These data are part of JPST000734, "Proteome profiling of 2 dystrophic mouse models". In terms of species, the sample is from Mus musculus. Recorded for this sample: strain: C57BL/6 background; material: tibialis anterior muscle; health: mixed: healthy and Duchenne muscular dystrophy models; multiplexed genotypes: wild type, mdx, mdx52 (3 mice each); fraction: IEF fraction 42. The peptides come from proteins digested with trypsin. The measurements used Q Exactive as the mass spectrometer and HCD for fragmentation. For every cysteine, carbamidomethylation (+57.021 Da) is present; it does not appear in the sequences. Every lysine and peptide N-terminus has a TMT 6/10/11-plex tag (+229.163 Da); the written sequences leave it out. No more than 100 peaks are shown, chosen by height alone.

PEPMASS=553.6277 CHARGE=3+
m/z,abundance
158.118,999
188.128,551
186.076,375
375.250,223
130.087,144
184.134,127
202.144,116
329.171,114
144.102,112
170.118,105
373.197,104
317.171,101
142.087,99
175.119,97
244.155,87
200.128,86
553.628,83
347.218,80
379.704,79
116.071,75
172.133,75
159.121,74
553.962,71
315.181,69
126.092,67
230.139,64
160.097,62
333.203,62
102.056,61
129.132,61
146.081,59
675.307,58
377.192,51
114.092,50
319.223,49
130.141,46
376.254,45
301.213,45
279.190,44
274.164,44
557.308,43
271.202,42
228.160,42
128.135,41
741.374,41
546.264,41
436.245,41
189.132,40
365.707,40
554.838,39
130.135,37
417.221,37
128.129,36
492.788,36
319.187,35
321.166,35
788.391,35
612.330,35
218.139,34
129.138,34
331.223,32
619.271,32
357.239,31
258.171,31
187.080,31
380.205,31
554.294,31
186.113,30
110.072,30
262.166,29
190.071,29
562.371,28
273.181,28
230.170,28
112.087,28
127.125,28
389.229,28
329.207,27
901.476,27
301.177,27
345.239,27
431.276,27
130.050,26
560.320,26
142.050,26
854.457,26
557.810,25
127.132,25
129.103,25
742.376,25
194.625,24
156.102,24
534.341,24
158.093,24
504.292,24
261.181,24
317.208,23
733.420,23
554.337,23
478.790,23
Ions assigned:
mz,ion
175.12,y1 +R
417.22,y3 +NQ
546.26,y4 +E
675.31,y5 +E
788.39,y6 +I
901.48,y7 +L
315.18,b3²⁺ +QRD
379.70,b4²⁺ +E
436.25,b5²⁺ +L
492.79,b6²⁺ +I
557.31,b7²⁺ +E
158.09,y1-NH3
612.33,b3-NH3
741.37,b4-NH3
854.46,b5-NH3
553.63,precursor³⁺
102.06,immonium E
112.09,immonium R-NH3
230.17,tag ion
127.13,reporter
127.13,reporter
128.13,reporter
128.14,reporter
129.13,reporter
129.14,reporter
130.14,reporter
130.14,reporter
380.21,b4²⁺ M+1
553.96,precursor³⁺ M+1
554.29,precursor³⁺ M+2
557.81,b7²⁺ M+1
742.38,b4-NH3 M+1
Putative peptide: QRDELIEENQR
Confidence in the match: fairly confident
PTMs: only the fixed ones; Theoretical neutral mass: 1657.8587 Da; Error: +1.6 ppm; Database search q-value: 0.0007; Protein match: Leucine-rich repeat flightless-interacting protein 2 (Lrrfip2, A0A668KLE1); Residues: 452-462